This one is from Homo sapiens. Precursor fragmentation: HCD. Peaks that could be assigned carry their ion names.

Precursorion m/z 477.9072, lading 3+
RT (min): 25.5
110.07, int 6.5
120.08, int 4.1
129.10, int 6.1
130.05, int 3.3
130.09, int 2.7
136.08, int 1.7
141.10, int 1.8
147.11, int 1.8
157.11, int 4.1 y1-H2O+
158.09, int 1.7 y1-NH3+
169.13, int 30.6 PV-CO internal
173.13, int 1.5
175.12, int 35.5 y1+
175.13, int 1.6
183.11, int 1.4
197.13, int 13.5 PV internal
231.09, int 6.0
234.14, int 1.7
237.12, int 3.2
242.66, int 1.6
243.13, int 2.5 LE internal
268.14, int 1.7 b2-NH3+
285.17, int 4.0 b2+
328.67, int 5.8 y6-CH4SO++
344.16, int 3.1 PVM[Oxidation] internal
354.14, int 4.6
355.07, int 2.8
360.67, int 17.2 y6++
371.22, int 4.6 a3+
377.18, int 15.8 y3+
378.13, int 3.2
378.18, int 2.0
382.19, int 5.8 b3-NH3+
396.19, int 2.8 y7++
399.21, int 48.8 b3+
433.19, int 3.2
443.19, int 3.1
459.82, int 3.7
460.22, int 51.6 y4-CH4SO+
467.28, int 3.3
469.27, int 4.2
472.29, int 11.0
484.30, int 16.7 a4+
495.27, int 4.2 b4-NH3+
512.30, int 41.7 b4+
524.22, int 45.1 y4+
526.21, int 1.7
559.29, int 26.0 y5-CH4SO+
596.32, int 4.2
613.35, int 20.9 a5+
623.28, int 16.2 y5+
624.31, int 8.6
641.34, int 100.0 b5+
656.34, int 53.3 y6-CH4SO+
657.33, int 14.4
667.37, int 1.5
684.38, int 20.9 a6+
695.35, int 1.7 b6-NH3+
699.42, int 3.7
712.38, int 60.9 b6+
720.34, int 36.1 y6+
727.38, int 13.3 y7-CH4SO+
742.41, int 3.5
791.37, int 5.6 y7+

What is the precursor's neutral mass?
1430.700 Da. Working: subtract the proton mass 1.00728 from the m/z, then multiply by 3.

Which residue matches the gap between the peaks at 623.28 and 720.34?
A difference of 97.06 is observed; it matches proline (P), residue mass 97.05.

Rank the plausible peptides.
RQNLEAPVM[Oxidation]SDR [firm]

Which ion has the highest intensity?
The ion b5+ accounts for m/z 641.34: the first 5 residues (RQNLE), charge 1+.

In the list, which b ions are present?
b2, b3, b4, b5 and b6.

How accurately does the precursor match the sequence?
Theoretical m/z 477.9051; mass error +4.3 ppm.

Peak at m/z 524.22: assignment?
Ion y4+ is the peak at m/z 524.22: the last 4 residues (MSDR), charge 1+.